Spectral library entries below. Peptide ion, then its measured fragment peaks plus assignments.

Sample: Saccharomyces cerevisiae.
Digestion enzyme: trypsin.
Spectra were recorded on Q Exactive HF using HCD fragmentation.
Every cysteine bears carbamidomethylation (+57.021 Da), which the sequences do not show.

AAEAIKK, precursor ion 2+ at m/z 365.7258
110.071 19
112.883 16
115.087 86 a2
129.102 90 y1-H2O
130.086 22 y1-NH3
130.923 14
143.081 63 b2
147.113 33 y1
153.647 16
166.061 43
175.119 17
182.861 12
185.041 22
201.087 20 int. AE
203.053 36
213.501 12
221.250 20
223.155 15
234.123 24
251.150 100
253.130 14
271.887 34
272.124 23 b3
273.167 14
275.207 26 y2
285.685 25 y5-H2O²⁺
289.897 42
330.208 18 y6²⁺
345.707 17
383.885 44
388.292 16 y3
451.572 14
459.331 43 y4
474.264 14
570.359 21 y5-H2O
585.301 15
588.372 79 y5
602.329 22
614.586 23
659.406 36 y6
Confidence: very strong

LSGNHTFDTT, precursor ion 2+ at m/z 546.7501
110.072 44 immonium H
120.066 81 y1
120.081 44 immonium F
127.087 16
129.103 100
136.076 31
147.113 26
155.082 14
159.076 17
173.129 47 a2
175.119 71
183.113 21 b2-H2O
185.092 20
201.124 69 b2
203.103 29 y2-H2O
221.111 22 y2
370.174 15 b7-H2O²⁺
372.180 18
373.180 22
396.161 15 int. SGNH
460.241 42
497.212 26
501.211 13 int. HTFD
509.248 17 b5
543.288 14
610.298 17 b6
623.305 14
630.324 39
644.274 14
672.276 18
710.336 17
723.314 17
759.305 36
777.389 51
842.342 21
854.374 15 b8-H2O
864.413 22
872.390 47 b8
961.408 14 y9-H2O
979.418 23 y9
Confidence: very strong